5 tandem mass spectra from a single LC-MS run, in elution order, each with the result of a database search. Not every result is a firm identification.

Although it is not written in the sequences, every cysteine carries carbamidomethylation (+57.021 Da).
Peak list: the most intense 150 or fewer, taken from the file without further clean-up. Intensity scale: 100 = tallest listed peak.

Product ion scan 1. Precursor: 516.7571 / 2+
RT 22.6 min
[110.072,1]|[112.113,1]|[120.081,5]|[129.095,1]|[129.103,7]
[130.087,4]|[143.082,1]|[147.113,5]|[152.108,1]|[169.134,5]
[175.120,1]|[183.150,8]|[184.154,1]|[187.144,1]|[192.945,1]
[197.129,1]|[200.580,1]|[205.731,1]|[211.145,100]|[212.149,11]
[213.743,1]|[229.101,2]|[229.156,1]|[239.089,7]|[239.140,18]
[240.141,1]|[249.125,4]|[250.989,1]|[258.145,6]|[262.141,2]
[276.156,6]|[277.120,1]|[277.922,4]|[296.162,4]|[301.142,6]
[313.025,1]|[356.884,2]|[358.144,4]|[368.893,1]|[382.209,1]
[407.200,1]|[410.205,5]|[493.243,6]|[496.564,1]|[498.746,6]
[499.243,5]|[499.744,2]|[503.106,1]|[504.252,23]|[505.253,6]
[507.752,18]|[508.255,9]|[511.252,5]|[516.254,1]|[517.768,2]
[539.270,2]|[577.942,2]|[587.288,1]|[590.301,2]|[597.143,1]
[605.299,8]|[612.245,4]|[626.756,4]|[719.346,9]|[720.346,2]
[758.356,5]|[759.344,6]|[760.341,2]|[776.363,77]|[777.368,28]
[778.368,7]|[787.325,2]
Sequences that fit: {"(+42.01)-TIGNTPMEK": "99%"}
Explained intensity: 56%
Cleavages seen: 7 of 8
Protein match: Photoreceptor-specific nuclear receptor (NR2E3, Q9Y5X4)
Identified fragments: 129.103 [y1-H2O+], 130.087 [y1-NH3+], 147.113 [y1+], 229.101 [int(PM)], 229.156 [a2+], 239.140 [b2-H2O+], 258.145 [y2-H2O+], 276.156 [y2+], 296.162 [b3-H2O+], 358.144 [int(PME)], 407.200 [y3+], 410.205 [b4-H2O+], 504.252 [y4+], 505.253 [y4+ isotope], 507.752 [p-H2O++], 508.255 [p-H2O++ isotope], 511.252 [b5-H2O+], 587.288 [y5-H2O+], 605.299 [y5+], 719.346 [y6+], 720.346 [y6+ isotope], 758.356 [y7-H2O+], 759.344 [y7-NH3+], 760.341 [y7-NH3+ isotope], 776.363 [y7+], 777.368 [y7+ isotope], 778.368 [y7+ 2nd isotope]

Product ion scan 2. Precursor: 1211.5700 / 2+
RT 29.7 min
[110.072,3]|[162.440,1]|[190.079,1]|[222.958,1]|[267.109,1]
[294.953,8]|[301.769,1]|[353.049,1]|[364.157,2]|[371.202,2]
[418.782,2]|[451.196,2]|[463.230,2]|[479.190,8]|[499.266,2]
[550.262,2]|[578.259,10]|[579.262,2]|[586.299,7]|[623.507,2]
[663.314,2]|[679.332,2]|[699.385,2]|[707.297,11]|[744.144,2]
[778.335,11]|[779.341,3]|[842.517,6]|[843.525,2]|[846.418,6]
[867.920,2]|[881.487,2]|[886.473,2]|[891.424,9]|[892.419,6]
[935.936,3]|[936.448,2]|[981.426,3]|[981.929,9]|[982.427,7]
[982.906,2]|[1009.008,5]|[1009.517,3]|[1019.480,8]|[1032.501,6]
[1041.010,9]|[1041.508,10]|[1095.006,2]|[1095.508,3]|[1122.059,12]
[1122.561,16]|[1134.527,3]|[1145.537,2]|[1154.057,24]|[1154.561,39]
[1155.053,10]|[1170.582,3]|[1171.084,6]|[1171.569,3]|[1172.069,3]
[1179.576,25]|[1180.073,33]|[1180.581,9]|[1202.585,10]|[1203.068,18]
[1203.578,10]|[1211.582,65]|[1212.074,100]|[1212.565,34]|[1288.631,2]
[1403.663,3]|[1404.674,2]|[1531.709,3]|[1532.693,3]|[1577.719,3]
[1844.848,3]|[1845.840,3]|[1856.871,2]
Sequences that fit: {"DPEHVEALQDQSQVM(+15.99)LSQHSK": "99%"}
Explained intensity: 56%
Cleavages seen: 15 of 20
Protein match: Photoreceptor-specific nuclear receptor (NR2E3, Q9Y5X4)
Identified fragments: 110.072 [immonium H], 267.109 [int(EH)], 371.202 [y3+], 451.196 [a4+], 463.230 [int(PEHV)], 479.190 [b4+], 499.266 [y4+], 550.262 [a5+], 578.259 [b5+], 579.262 [b5+ isotope], 586.299 [y5+], 663.314 [int(PEHVEA)], 699.385 [y6+], 707.297 [b6+], 778.335 [b7+], 779.341 [b7+ isotope], 846.418 [y7+], 881.487 [y8-CH4SO+], 891.424 [b8+], 892.419 [b8+ isotope], 1009.008 [y18-CH4SO++], 1009.517 [y18-CH4SO++ isotope], 1019.480 [b9+], 1032.501 [y18-NH3++], 1041.010 [y18++], 1041.508 [y18++ isotope], 1095.006 [b19++], 1095.508 [b19++ isotope], 1122.059 [y20-CH4SO++], 1122.561 [y20-CH4SO++ isotope], 1134.527 [b10+], 1145.537 [y20-NH3++], 1154.057 [y20++], 1154.561 [y20++ isotope], 1155.053 [y20++ 2nd isotope], 1179.576 [p-CH4SO++], 1180.073 [p-CH4SO++ isotope], 1180.581 [p-CH4SO++ 2nd isotope], 1202.585 [p-H2O++], 1203.068 [p-NH3++], 1203.578 [p-NH3++ isotope], 1288.631 [y11+], 1403.663 [y12+], 1404.674 [y12+ isotope], 1531.709 [y13+], 1844.848 [y16+], 1845.840 [y16+ isotope]

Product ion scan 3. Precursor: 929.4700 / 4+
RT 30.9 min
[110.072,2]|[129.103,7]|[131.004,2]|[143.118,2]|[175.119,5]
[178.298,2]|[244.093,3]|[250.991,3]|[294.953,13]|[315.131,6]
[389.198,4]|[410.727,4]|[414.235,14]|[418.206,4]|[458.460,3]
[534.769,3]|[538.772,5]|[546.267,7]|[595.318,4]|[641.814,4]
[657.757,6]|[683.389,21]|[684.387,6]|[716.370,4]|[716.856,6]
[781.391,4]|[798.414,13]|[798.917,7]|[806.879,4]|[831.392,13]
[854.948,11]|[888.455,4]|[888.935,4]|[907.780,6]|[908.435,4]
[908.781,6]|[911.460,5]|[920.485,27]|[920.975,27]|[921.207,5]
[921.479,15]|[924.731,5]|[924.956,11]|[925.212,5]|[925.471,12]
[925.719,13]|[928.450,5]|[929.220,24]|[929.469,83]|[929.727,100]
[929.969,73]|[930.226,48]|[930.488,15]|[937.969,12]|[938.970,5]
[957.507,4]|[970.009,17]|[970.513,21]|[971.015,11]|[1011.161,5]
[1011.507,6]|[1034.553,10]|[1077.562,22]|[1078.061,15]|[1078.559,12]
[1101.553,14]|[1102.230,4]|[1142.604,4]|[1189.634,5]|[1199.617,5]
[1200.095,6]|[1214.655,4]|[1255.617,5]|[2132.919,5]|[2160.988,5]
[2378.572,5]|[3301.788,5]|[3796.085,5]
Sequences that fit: {"GLKDPEHVEALQDQSQVMLSQHSKAHHPSQPVR with an M+1 precursor": "70%", "GLKDPEHVEALQDQ(+0.98)SQVMLSQHSKAHHPSQPVR": "20%"}
Protein match: Photoreceptor-specific nuclear receptor (NR2E3, Q9Y5X4)
Identified fragments, taking the likeliest candidate: 110.072 [immonium H], 143.118 [a2+], 175.119 [y1+], 244.093 [int(QD)], 389.198 [b7++], 410.727 [y7++], 414.235 [b4+], 538.772 [b10++], 595.318 [b11++], 683.389 [y6+], 684.387 [y6+ isotope], 716.856 [b13++], 798.414 [y14++], 798.917 [y14++ isotope], 854.948 [y15++], 911.460 [y16-H2O++], 920.485 [y16++], 924.731 [p-H2O++++], 924.956 [p-NH3++++], 925.212 [p-NH3++++ isotope], 925.471 [p-NH3++++ 2nd isotope], 925.719 [p-NH3++++ 3rd isotope], 929.220 [p++++], 929.469 [p++++ isotope], 929.727 [p++++ 2nd isotope], 929.969 [p++++ 3rd isotope], 937.969 [b17++], 957.507 [y8+], 970.009 [y17++], 970.513 [y17++ isotope], 971.015 [y17++ 2nd isotope], 1011.161 [b27+++], 1077.562 [y19++], 1078.061 [y19++ isotope], 1078.559 [y19++ 2nd isotope], 1189.634 [b11+]

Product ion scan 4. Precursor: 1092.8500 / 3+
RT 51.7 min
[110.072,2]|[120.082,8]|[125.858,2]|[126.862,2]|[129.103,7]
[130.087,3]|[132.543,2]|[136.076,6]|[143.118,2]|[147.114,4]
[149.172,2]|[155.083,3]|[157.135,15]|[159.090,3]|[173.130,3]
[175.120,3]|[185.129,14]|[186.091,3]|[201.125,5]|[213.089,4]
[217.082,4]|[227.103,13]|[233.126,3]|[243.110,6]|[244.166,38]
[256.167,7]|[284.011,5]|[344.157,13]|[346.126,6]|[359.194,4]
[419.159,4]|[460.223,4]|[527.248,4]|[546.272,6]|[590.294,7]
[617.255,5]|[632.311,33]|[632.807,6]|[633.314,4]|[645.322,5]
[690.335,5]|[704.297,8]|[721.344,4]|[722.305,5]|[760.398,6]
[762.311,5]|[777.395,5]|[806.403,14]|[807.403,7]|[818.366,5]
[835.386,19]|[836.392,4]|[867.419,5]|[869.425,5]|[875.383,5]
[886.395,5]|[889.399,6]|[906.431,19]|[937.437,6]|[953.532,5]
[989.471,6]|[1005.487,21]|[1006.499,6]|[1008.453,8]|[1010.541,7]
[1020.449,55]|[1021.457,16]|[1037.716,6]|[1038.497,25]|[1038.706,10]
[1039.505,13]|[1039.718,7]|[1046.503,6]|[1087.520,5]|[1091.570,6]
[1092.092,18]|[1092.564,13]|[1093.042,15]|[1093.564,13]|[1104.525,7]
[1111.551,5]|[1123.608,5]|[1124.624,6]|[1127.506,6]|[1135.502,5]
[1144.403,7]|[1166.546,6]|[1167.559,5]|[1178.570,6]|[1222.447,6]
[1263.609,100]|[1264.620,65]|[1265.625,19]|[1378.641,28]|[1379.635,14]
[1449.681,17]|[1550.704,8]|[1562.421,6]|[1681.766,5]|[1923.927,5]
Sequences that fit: {"ISEEYNVAVFVTNQMTADPGATMTFQADPK with an M+1 precursor": "85%"}
Explained intensity: 59%
Cleavages seen: 16 of 29
Protein match: Meiotic recombination protein DMC1/LIM15 homolog (DMC1, Q14565)
Identified fragments: 120.082 [immonium F], 129.103 [y1-H2O+], 130.087 [y1-NH3+], 136.076 [immonium Y], 147.114 [y1+], 155.083 [int(PG)], 173.130 [a2+], 201.125 [b2+], 213.089 [int(DP)], 217.082 [int(SE)], 243.110 [int(NQ)], 244.166 [y2+], 344.157 [int(TNQ)], 346.126 [int(SEE)], 359.194 [y3+], 419.159 [int(MTAD)], 460.223 [y8-H2O++], 546.272 [y10-H2O++], 632.311 [y12++], 632.807 [y12++ isotope], 633.314 [y12++ 2nd isotope], 806.403 [y7+], 807.403 [y7+ isotope], 818.366 [b7-NH3+], 835.386 [b7+], 836.392 [b7+ isotope], 889.399 [b8-NH3+], 906.431 [b8+], 937.437 [y8+], 1005.487 [b9+], 1006.499 [b9+ isotope], 1038.497 [y9+], 1039.505 [y9+ isotope], 1127.506 [y21-NH3++], 1166.546 [y11+], 1167.559 [y11+ isotope], 1263.609 [y12+], 1264.620 [y12+ isotope], 1265.625 [y12+ 2nd isotope], 1378.641 [y13+], 1379.635 [y13+ isotope], 1449.681 [y14+], 1550.704 [y15+], 1681.766 [y16+]

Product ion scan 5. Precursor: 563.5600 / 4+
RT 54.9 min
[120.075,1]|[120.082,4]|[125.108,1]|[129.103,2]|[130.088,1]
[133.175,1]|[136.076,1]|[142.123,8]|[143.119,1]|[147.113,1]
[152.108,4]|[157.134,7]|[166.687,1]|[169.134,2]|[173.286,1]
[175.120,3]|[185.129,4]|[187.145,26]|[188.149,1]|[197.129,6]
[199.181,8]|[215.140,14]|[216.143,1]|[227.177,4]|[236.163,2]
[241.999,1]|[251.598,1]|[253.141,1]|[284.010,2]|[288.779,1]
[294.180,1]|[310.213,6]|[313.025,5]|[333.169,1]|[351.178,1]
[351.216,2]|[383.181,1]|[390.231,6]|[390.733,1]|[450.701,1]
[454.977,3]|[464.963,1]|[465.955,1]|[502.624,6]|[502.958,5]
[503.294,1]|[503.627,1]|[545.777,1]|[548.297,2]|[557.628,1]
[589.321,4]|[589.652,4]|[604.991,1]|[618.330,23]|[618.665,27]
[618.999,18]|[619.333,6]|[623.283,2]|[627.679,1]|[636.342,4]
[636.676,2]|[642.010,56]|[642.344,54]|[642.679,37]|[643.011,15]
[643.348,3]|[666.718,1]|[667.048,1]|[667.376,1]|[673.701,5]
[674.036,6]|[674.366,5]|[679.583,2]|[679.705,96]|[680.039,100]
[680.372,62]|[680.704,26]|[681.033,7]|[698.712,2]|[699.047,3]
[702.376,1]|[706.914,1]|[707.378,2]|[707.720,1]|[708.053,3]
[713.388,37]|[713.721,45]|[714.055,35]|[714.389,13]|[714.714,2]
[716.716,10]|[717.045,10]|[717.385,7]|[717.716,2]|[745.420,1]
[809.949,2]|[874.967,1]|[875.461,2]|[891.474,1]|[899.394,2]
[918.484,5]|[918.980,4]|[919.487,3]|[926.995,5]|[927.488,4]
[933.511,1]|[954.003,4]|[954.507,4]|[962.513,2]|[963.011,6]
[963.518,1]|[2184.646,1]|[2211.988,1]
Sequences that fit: {"LTLASMETRVLQETISRFR": "90%"}
Explained intensity: 83%
Cleavages seen: 8 of 18
Protein match: Photoreceptor-specific nuclear receptor (NR2E3, Q9Y5X4)
Identified fragments: 120.082 [immonium F], 157.134 [int(LA-CO)], 175.120 [y1+], 185.129 [int(LA)], 187.145 [a2+], 188.149 [a2+ isotope], 197.129 [b2-H2O+], 215.140 [b2+], 216.143 [b2+ isotope], 310.213 [b3-H2O+], 390.231 [y6++], 390.733 [y6++ isotope], 502.624 [y12+++], 502.958 [y12+++ isotope], 503.294 [y12+++ 2nd isotope], 503.627 [y12+++ 3rd isotope], 548.297 [y4-NH3+], 589.321 [y14+++], 589.652 [y14+++ isotope], 618.330 [y15+++], 618.665 [y15+++ isotope], 618.999 [y15+++ 2nd isotope], 619.333 [y15+++ 3rd isotope], 642.010 [y16+++], 642.344 [y16+++ isotope], 642.679 [y16+++ 2nd isotope], 643.011 [y16+++ 3rd isotope], 679.705 [y17+++], 680.039 [y17+++ isotope], 680.372 [y17+++ 2nd isotope], 680.704 [y17+++ 3rd isotope], 713.388 [y18+++], 713.721 [y18+++ isotope], 714.055 [y18+++ 2nd isotope], 714.389 [y18+++ 3rd isotope], 874.967 [y14-NH3++], 875.461 [y14-NH3++ isotope], 891.474 [y7-NH3+], 918.484 [y15-NH3++], 918.980 [y15-NH3++ isotope], 919.487 [y15-NH3++ 2nd isotope], 926.995 [y15++], 927.488 [y15++ isotope], 954.003 [y16-NH3++], 954.507 [y16-NH3++ isotope], 962.513 [y16++]

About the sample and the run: Species: Homo sapiens. The enzyme used for digestion was trypsin. Acquired with HCD fragmentation.